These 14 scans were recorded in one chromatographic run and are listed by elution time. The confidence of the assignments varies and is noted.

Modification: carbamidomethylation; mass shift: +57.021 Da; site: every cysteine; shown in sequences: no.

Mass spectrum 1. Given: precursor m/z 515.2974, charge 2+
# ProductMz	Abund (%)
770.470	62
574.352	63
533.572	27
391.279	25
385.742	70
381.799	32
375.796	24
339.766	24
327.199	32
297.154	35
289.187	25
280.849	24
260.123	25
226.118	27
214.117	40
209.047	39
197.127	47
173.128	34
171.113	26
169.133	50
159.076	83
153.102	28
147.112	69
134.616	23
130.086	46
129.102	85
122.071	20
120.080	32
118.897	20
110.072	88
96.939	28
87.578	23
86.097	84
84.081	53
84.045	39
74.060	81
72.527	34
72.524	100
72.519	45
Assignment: TGTPVLNVTK (fairly confident)
Molecular formula: C45H80N12O15; Theoretical neutral mass: 1028.5866 Da; Explained intensity: 44%; Protein match: Elongation factor G (fusA, A0A0K2G9I2); Location: 337-346; Residues whose order the peaks leave open: T1-G2, P4-V5, L6-T9
What each peak is: [(129.102, "y_1-H2O"), (86.097, "immonium L/I"), (159.076, "b_2"), (74.060, "a_1"), (385.742, "y_7++"), (147.112, "y_1"), (574.352, "y_5"), (770.470, "y_7"), (84.081, "immonium K-NH3"), (130.086, "y_1-NH3"), (327.199, "int(VLN)"), (260.123, "b_3")]

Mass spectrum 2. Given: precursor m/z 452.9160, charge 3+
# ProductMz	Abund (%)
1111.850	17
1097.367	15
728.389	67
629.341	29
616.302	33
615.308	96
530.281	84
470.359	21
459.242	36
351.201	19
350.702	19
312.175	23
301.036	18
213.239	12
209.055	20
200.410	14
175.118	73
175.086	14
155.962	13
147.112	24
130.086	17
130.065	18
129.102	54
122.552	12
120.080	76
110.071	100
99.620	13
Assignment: ITREDLVAFHR (confident)
Molecular formula: C60H97N19O17; Theoretical neutral mass: 1355.7310 Da; Explained intensity: 62%; Protein match: Putative Peptidase M16 (NITMOv2_4602, A0A0K2GJE6); Location: 223-233; Residues whose order the peaks leave open: I1-D5
What each peak is: [(110.071, "immonium H"), (615.308, "b_5"), (530.281, "y_4"), (120.080, "immonium F"), (175.118, "y_1"), (728.389, "b_6"), (459.242, "y_3"), (629.341, "y_5"), (312.175, "y_2")]

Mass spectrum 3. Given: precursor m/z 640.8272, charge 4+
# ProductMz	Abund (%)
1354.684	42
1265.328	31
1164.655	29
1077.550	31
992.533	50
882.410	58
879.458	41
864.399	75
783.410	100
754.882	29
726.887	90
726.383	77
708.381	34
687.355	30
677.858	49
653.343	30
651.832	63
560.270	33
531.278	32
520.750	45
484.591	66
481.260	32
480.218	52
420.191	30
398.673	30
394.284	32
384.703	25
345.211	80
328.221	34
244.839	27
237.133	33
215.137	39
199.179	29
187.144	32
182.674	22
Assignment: NEVHPFASIGGPPQHLGYKGEPTK (fairly confident)
Molecular formula: C116H174N32O34; Theoretical neutral mass: 2559.2870 Da; Explained intensity: 54%; Protein match: Acyl-[acyl-carrier-protein]--UDP-N-acetylglucosamine O-acyltransferase (lpxA, A0A0K2GG54); Location: 55-78; Residues whose order the peaks leave open: N1-H4, P5-S8, P13-H15, G17-K19, G20-E21, P22-K24
What each peak is: [(783.410, "y_15++"), (726.887, "y_13++ iso1"), (345.211, "y_3"), (726.383, "y_13++"), (864.399, "b_8-H2O"), (484.591, "y_13+++"), (882.410, "b_8"), (480.218, "b_4"), (992.533, "y_9"), (677.858, "y_12++"), (879.458, "y_8"), (237.133, "int(VH)"), (531.278, "y_5"), (754.882, "y_14++")]

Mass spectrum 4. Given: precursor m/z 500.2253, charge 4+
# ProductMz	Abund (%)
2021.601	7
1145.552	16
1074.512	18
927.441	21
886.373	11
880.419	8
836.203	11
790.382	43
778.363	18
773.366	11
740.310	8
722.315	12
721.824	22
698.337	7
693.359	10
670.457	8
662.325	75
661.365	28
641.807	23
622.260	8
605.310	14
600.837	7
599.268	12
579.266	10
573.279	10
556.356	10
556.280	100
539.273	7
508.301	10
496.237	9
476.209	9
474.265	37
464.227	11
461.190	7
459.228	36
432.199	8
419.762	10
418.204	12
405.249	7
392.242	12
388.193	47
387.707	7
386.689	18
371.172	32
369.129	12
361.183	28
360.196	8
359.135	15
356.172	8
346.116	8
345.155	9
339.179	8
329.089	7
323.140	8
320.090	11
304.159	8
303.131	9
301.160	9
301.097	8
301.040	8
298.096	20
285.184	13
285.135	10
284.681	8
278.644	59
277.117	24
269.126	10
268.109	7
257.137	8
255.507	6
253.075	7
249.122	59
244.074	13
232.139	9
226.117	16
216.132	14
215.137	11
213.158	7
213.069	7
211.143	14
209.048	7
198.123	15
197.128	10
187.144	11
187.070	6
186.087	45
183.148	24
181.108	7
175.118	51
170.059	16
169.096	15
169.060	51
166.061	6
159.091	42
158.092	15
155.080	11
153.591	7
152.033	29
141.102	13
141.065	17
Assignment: GQCPLCHAFHQGMLGER (confident)
Molecular formula: C83H128N28O24S3; Theoretical neutral mass: 1996.8818 Da; Explained intensity: 35%; Protein match: Putative dihem cytochrome c (NITMOv2_3642, A0A0K2GGR8); Location: 164-180; Residues whose order the peaks leave open: G1-Q2
What each peak is: [(662.325, "y_6"), (175.118, "y_1"), (169.060, "b_2-NH3"), (186.087, "b_2"), (790.382, "y_7"), (474.265, "y_4"), (371.172, "int(CPL)"), (361.183, "y_3"), (641.807, "y_11++"), (721.824, "y_12++"), (927.441, "y_8"), (386.689, "y_7-H2O++"), (778.363, "y_13++"), (1074.512, "y_9"), (1145.552, "y_10"), (158.092, "a_2"), (605.310, "y_5"), (773.366, "y_7-NH3"), (464.227, "y_8++"), (573.279, "y_10++"), (579.266, "int(PLCHA)"), (346.116, "b_3"), (304.159, "y_2"), (356.172, "int(HAF)"), (329.089, "b_3-NH3")]

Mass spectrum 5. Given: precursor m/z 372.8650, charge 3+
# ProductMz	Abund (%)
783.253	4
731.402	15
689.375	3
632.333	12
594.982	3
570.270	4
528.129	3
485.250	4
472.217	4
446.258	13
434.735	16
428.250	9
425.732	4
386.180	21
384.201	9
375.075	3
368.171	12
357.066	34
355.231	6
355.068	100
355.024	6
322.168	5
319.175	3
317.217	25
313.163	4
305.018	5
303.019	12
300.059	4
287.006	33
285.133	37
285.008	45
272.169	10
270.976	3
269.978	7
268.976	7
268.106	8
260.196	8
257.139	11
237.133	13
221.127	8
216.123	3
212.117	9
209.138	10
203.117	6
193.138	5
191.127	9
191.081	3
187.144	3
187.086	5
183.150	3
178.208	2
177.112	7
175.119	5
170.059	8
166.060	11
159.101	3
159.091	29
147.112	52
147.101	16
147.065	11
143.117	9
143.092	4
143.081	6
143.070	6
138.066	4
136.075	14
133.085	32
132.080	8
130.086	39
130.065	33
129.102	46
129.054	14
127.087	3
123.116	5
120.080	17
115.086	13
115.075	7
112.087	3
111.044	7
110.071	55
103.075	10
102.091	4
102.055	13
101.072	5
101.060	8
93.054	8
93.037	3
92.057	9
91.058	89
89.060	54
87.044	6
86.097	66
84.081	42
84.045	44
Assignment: TFHVWEGIK (confident)
Molecular formula: C54H77N13O13; Theoretical neutral mass: 1115.5764 Da; Explained intensity: 40%; Protein match: Uncharacterized protein (NITMOv2_3355, A0A0K2GGJ7); Location: 162-170; Residues whose order the peaks leave open: T1-F2
What each peak is: [(86.097, "immonium L/I"), (110.071, "immonium H"), (147.112, "y_1"), (129.102, "y_1-H2O"), (84.045, "immonium E-H2O"), (84.081, "immonium K-NH3"), (130.086, "y_1-NH3"), (159.091, "immonium W"), (317.217, "y_3"), (386.180, "b_3"), (120.080, "immonium F"), (434.735, "y_7++"), (731.402, "y_6"), (446.258, "y_4"), (102.055, "immonium E"), (632.333, "y_5"), (368.171, "b_3-H2O"), (428.250, "y_4-H2O"), (384.201, "int(FHV)"), (221.127, "a_2"), (260.196, "y_2"), (485.250, "b_4"), (425.732, "y_7-H2O++"), (472.217, "int(VWEG)")]

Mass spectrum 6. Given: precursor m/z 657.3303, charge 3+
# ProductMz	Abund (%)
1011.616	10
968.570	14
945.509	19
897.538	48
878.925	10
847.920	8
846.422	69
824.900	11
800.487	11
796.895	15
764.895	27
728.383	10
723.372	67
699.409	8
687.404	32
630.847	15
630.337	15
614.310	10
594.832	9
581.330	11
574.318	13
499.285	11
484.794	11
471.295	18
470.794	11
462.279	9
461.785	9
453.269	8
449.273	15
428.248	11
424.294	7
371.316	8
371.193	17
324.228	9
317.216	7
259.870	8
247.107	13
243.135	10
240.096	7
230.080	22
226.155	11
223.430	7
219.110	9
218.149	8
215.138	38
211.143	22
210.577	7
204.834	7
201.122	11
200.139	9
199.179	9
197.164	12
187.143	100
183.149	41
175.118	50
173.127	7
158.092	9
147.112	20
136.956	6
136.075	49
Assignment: TLYM[Oxidation]GEASRPFLVQADR (fairly confident)
Molecular formula: C86H136N24O27S; Theoretical neutral mass: 1968.9727 Da; Explained intensity: 37%; Protein match: Putative Small-conductance mechanosensitive ion channel (NITMOv2_3885, A0A0K2GI23); Location: 285-301; Residues whose order the peaks leave open: T1-L2, G5-E6, S8-R9, P10-D16
What each peak is: [(187.143, "a_2"), (723.372, "y_13++"), (175.118, "y_1"), (136.075, "immonium Y"), (215.138, "b_2"), (764.895, "y_14-CH4SO++"), (945.509, "y_8"), (630.337, "y_11++"), (796.895, "y_14++"), (158.092, "y_1-NH3"), (594.832, "y_10++")]

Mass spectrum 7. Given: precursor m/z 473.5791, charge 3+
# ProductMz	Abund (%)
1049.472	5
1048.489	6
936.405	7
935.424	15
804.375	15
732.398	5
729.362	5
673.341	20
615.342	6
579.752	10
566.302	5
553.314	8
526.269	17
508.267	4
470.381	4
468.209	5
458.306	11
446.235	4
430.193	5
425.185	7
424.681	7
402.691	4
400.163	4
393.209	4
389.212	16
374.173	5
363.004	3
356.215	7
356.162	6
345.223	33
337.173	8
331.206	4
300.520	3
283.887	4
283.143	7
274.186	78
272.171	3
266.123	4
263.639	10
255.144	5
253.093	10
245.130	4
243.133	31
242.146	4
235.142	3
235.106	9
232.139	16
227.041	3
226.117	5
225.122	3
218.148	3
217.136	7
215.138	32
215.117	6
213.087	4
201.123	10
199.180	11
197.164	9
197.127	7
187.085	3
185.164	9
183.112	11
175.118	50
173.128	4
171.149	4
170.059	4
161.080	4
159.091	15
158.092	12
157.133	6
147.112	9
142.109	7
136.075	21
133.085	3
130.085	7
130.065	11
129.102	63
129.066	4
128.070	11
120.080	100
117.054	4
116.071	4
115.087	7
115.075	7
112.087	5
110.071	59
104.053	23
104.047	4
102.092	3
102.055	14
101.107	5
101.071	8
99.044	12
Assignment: KLELMMFHDVR (confident)
Molecular formula: C63H103N17O16S2; Theoretical neutral mass: 1417.7210 Da; Explained intensity: 54%; Protein match: Transcriptional regulator, Crp/Fnr family (NITMOv2_1669, A0A0K2GAU4); Location: 137-147; Residues whose order the peaks leave open: K1-E3
What each peak is: [(120.080, "immonium F"), (274.186, "y_2"), (110.071, "immonium H"), (175.118, "y_1"), (215.138, "int(LE-CO)"), (243.133, "int(LE)"), (104.053, "immonium M"), (673.341, "y_5"), (526.269, "y_4"), (389.212, "y_3"), (804.375, "y_6"), (935.424, "y_7"), (102.055, "immonium E"), (158.092, "y_1-NH3"), (263.639, "y_4++"), (253.093, "int(HD)"), (337.173, "y_5++"), (217.136, "int(LM-CO)"), (356.215, "int(LEL)"), (1048.489, "y_8"), (615.342, "b_5"), (356.162, "int(ELM-H2O)"), (374.173, "int(ELM)"), (112.087, "immonium R-NH3"), (101.107, "a_1"), (468.209, "y_7++"), (729.362, "b_6-NH3"), (402.691, "y_6++"), (508.267, "y_4-H2O"), (245.130, "int(LM)"), (225.122, "int(LE-H2O)")]

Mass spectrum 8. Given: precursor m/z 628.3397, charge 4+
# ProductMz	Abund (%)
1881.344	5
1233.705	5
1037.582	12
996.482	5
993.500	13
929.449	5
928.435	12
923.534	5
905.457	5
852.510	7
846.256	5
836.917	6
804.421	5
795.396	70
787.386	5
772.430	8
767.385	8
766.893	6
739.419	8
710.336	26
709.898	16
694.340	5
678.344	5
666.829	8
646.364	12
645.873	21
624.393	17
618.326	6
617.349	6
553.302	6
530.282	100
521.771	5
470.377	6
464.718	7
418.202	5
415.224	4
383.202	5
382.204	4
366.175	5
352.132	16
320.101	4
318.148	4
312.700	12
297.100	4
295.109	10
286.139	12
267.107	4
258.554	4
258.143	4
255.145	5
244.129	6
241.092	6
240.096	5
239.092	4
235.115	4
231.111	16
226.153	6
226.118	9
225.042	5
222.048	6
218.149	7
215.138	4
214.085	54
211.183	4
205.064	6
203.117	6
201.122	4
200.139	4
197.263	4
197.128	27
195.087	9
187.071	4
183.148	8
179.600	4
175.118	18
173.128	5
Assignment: VGEVVEHTAAVGAGPVNALDHALRK (fairly confident)
Molecular formula: C109H180N34O34; Theoretical neutral mass: 2509.3401 Da; Explained intensity: 19%; Protein match: Citramalate synthase (NITMOv2_4464, A0A0K2GIQ1); Location: 422-446; Residues whose order the peaks leave open: G2-E3, V4-A10, G12-A13, P15-V16, H21-K25
What each peak is: [(645.873, "y_12++"), (624.393, "y_5"), (709.898, "y_14++"), (993.500, "b_10"), (1037.582, "y_9"), (312.700, "y_5++"), (286.139, "b_3"), (739.419, "y_6"), (852.510, "y_7"), (617.349, "y_11++"), (1233.705, "y_11"), (923.534, "y_8"), (804.421, "y_24+++"), (258.143, "a_3"), (200.139, "y_3-NH3++")]

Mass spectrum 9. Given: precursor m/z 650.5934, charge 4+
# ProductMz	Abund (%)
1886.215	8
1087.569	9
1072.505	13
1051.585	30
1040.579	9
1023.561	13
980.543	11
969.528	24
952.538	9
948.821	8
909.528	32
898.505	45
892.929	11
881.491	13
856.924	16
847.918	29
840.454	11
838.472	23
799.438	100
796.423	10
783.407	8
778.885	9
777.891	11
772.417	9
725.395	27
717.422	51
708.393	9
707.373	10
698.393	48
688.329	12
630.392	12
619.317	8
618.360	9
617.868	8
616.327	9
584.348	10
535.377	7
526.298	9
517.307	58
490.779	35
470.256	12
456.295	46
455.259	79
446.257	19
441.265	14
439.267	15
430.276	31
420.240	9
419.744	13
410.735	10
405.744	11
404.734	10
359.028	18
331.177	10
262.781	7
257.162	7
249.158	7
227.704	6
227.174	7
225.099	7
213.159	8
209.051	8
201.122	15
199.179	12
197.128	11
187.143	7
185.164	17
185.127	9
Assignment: GLAELHVSAAHPGEQGASAVSLSGVVR (tentative)
What each peak is: [(517.307, "y_5"), (717.422, "y_7"), (430.276, "y_4"), (847.918, "b_18-H2O++"), (856.924, "b_18++"), (630.392, "y_6"), (777.891, "b_16++"), (257.162, "y_2-NH3")]
Probable co-eluting peptide: ETGRIPALAAAVTNQPAIR (3+, m/z 650.37): y_4 456.295, y_5 584.348, y_6 698.393, b_7 725.395, y_7 799.438, b_8 838.472, y_8 898.505, b_10 980.543, y_10 1040.579, b_11 1051.585

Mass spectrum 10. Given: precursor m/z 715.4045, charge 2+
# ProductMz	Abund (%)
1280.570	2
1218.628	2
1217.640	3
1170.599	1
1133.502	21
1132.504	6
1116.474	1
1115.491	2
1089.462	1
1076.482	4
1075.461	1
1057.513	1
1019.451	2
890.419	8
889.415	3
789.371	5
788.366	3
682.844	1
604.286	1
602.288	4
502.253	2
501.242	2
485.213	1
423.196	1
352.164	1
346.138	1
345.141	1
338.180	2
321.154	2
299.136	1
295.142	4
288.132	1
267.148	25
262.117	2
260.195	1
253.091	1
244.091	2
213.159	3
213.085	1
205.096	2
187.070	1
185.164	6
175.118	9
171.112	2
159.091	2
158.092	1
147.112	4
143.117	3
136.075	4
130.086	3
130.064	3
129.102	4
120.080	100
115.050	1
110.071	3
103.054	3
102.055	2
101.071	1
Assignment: VIAEMIRDELLK (fairly confident)
Molecular formula: C63H112N16O19S; Theoretical neutral mass: 1428.8010 Da; Explained intensity: 9%; Protein match: Novel STAND NTPase 5 domain-containing protein (NITMOv2_0746, A0A0K2G995); Location: 611-622; Residues whose order the peaks leave open: V1-I2, A3-L10
What each peak is: [(185.164, "a_2"), (147.112, "y_1"), (129.102, "y_1-H2O"), (213.159, "b_2"), (1217.640, "y_10"), (130.086, "y_1-NH3"), (102.055, "immonium E"), (260.195, "y_2")]
Probable co-eluting peptide: FFGGETWTYYR (2+, m/z 713.82): y_1 175.118, b_2 295.142, y_2 338.180, b_3 352.164, y_3 501.242, y_4 602.288, y_5 788.366, y_6 889.415, b_9 1089.462, y_9 1132.504

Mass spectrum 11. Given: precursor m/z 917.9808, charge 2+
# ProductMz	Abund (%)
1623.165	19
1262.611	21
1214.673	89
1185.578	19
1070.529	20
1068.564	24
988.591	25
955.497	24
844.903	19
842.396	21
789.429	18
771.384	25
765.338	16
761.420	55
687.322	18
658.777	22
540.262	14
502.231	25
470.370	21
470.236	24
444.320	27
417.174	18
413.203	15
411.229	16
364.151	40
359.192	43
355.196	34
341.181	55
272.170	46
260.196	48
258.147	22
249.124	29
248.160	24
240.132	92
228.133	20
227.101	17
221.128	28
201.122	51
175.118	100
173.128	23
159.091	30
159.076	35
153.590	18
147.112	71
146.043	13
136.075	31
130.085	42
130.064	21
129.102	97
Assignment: ASVTFDPEKVGMEALIK (confident)
Molecular formula: C82H135N19O26S; Theoretical neutral mass: 1833.9546 Da; Explained intensity: 60%; Protein match: Mercuric transport protein periplasmic component (merP, A0A0K2GAJ4); Location: 82-98; Residues whose order the peaks leave open: A1-S2, F5-D6, P7-E8, K9-V10, G11-M12, A14-L15
What each peak is: [(129.102, "y_1-H2O"), (240.132, "b_3-H2O"), (1214.673, "y_11"), (147.112, "y_1"), (341.181, "b_4-H2O"), (761.420, "y_7"), (201.122, "int(VT)"), (260.196, "y_2"), (359.192, "b_4"), (130.085, "y_1-NH3"), (364.151, "int(TFD)"), (159.076, "b_2"), (355.196, "int(PEK)"), (249.124, "int(TF)"), (221.128, "int(TF-CO)"), (444.320, "y_4"), (988.591, "y_9"), (173.128, "int(VT-CO)"), (258.147, "b_3"), (1262.611, "b_12"), (789.429, "y_14++"), (687.322, "b_13-H2O++"), (227.101, "int(PE)")]

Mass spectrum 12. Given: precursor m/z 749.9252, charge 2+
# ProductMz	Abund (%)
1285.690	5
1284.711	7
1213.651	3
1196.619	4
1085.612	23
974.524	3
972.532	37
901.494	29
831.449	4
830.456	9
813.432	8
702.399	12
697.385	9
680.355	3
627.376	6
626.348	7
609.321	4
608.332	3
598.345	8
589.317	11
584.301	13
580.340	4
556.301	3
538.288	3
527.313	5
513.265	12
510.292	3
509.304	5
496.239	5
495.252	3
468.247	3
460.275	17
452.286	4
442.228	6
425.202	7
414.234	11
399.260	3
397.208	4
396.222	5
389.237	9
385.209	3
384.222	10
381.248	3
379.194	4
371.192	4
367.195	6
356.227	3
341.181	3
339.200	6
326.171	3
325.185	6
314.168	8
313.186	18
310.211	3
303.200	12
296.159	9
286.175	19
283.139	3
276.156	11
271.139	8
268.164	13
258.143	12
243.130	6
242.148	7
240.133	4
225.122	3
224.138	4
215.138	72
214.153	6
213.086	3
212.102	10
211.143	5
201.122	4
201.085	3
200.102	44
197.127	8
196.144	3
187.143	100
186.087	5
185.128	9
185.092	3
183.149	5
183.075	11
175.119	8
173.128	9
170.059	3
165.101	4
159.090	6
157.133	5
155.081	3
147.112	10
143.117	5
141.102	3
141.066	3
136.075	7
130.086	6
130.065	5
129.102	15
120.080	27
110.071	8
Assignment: TLAQLAAQLEAIEK (confident)
Molecular formula: C66H115N17O22; Theoretical neutral mass: 1497.8403 Da; Explained intensity: 66%; Protein match: Uncharacterized protein (NITMOv2_0736, A0A0K2G984); Location: 284-297; Residues whose order the peaks leave open: T1-L2
What each peak is: [(187.143, "a_2"), (215.138, "b_2"), (200.102, "int(AQ)"), (972.532, "y_9"), (901.494, "y_8"), (1085.612, "y_10"), (286.175, "b_3"), (313.186, "int(LAQ)"), (460.275, "y_4"), (129.102, "y_1-H2O"), (268.164, "b_3-H2O"), (702.399, "y_6"), (258.143, "y_2-H2O"), (276.156, "y_2"), (183.075, "int(EA-H2O)"), (414.234, "b_4"), (589.317, "y_5"), (384.222, "int(AQLA)"), (147.112, "y_1"), (185.128, "int(LA)"), (830.456, "y_7"), (296.159, "int(LEA-H2O)"), (389.237, "y_3"), (813.432, "y_7-NH3"), (314.168, "int(LEA)"), (197.127, "b_2-H2O"), (271.139, "int(AAQ)"), (242.148, "int(QL)"), (1284.711, "y_12"), (214.153, "int(QL-CO)"), (130.086, "y_1-NH3"), (442.228, "int(AQLE)"), (527.313, "b_5"), (157.133, "int(LA-CO)"), (396.222, "b_4-H2O"), (509.304, "b_5-H2O"), (371.192, "int(QLE)"), (580.340, "b_6-H2O"), (397.208, "b_4-NH3"), (201.085, "int(EA)"), (510.292, "b_5-NH3")]

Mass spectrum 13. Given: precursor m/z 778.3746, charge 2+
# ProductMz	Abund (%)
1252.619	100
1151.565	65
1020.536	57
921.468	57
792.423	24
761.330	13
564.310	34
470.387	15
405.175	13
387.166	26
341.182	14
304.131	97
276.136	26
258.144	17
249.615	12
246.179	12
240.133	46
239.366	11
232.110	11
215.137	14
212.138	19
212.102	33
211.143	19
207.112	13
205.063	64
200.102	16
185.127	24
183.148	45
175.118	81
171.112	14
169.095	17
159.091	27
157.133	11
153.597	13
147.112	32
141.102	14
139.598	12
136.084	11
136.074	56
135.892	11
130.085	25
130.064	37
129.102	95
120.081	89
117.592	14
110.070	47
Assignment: M[Oxidation]GVTMVELDELFR (confident)
Molecular formula: C67H110N16O22S2; Theoretical neutral mass: 1554.7422 Da; Explained intensity: 54%; Protein match: D-3-phosphoglycerate dehydrogenase (serA, A0A0K2GHQ9); Location: 184-196; Residues whose order the peaks leave open: M1-G2, L8-D9, E10-F12
What each peak is: [(1252.619, "y_10"), (304.131, "b_3"), (120.081, "immonium F"), (175.118, "y_1"), (1151.565, "y_9"), (205.063, "b_2"), (921.468, "y_7"), (1020.536, "y_8"), (240.133, "b_3-CH4SO"), (564.310, "y_4"), (276.136, "a_3"), (387.166, "b_4-H2O"), (792.423, "y_6"), (258.144, "int(GVT)"), (341.182, "b_4-CH4SO"), (405.175, "b_4")]

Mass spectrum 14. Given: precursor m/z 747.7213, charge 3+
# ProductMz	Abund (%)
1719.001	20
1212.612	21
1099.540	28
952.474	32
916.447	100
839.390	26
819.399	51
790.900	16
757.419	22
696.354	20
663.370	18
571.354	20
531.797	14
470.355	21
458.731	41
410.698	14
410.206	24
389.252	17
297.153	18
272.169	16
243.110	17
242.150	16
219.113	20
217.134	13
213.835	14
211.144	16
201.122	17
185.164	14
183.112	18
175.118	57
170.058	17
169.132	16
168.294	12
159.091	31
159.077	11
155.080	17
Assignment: KFEDGVYIFILPPSMDTLR (fairly confident)
Molecular formula: C105H161N23O29S; Theoretical neutral mass: 2240.1551 Da; Explained intensity: 51%; Protein match: Guanylate kinase (gmk, A0A0K2GC13); Location: 133-151; Residues whose order the peaks leave open: K1-Y7, P13-D16, T17-L18
What each peak is: [(916.447, "y_8"), (175.118, "y_1"), (819.399, "y_7"), (458.731, "y_8++"), (952.474, "b_8"), (1099.540, "b_9"), (839.390, "b_7"), (410.206, "y_7++"), (1212.612, "b_10"), (663.370, "b_11++"), (389.252, "y_3"), (211.144, "int(LP)")]

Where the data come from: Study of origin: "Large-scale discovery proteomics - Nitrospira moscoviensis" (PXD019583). The sample originates from Nitrospira moscoviensis. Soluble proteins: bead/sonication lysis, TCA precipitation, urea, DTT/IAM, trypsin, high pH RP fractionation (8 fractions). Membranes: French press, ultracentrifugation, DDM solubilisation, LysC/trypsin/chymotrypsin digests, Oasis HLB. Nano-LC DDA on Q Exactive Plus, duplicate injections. Sample details: run type: fraction series; strain: M-1; genome: NZ_CP011801.1; material: cells; medium: NOB mineral salts medium with nitrite; setting: membrane bioreactor, steady state; extract: soluble protein fraction, high pH reversed-phase fractionated; fraction: high pH fraction 6. Protein cleavage by trypsin.